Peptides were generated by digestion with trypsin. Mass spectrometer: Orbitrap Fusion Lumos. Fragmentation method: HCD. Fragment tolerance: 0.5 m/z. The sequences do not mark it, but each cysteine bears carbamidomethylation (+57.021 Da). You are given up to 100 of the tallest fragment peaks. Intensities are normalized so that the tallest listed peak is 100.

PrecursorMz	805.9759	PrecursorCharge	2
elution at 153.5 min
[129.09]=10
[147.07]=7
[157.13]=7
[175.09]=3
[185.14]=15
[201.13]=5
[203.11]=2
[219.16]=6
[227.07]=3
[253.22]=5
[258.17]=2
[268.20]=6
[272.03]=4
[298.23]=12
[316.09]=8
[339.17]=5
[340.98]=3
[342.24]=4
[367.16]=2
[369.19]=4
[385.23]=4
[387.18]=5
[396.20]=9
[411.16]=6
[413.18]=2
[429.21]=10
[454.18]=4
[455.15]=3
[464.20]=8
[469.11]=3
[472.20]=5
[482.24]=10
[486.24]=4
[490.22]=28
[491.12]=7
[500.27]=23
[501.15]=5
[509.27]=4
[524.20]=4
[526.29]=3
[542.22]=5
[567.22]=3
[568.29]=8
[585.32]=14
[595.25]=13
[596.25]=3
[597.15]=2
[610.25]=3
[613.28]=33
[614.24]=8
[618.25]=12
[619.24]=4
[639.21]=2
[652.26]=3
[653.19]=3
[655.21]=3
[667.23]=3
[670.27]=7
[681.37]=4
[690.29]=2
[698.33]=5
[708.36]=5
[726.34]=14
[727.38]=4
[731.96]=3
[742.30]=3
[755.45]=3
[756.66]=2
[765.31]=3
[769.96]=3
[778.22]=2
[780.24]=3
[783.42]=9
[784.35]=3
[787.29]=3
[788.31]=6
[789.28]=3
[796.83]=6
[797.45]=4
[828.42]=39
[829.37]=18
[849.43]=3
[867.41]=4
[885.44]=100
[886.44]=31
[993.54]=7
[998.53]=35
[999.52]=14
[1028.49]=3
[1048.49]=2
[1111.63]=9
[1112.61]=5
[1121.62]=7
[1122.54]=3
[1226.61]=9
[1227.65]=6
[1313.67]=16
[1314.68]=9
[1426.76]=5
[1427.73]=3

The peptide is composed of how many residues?
Residue count: 16.

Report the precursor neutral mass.
It comes to 1609.937 Da, via (m/z − 1.00728) × 2.

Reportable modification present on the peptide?
None to report.

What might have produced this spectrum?
LALSDLLGPLKPSSSL
Assignment confidence: almost certain

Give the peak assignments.
219.16 [y2], 490.22 [y5], 618.25 [y6], 828.42 [y8], 885.44 [y9], 998.53 [y10], 1111.63 [y11], 1226.61 [y12], 1313.67 [y13], 1426.76 [y14], 185.14 [b2], 298.23 [b3], 385.23 [b4], 500.27 [b5], 613.28 [b6], 726.34 [b7], 783.42 [b8], 993.54 [b10], 1121.62 [b11], 201.13 [y2-18], 867.41 [y9-18], 367.16 [b4-18], 482.24 [b5-18], 595.25 [b6-18], 708.36 [b7-18], 765.31 [b8-18], 157.13 [a2], 585.32 [a6], 698.33 [a7], 755.45 [a8], 491.12 [y5 M+1], 501.15 [b5 M+1], 596.25 [b6-18 M+1], 614.24 [b6 M+1], 619.24 [y6 M+1], 727.38 [b7 M+1], 784.35 [b8 M+1], 829.37 [y8 M+1], 886.44 [y9 M+1], 999.52 [y10 M+1], 1112.61 [y11 M+1], 1122.54 [b11 M+1], 1227.65 [y12 M+1], 1314.68 [y13 M+1], 1427.73 [y14 M+1]

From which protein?
U3 small nucleolar RNA-associated protein 14 homolog A (Utp14a, Q640M1), residues 85 to 100.

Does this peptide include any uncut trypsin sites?
There are none.

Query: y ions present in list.
y2, y5, y6, y8, y9, y10, y11, y12, y13 and y14.

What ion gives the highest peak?
The signal at m/z 885.44 is annotated y9: the last 9 residues (GPLKPSSSL), charge 1+.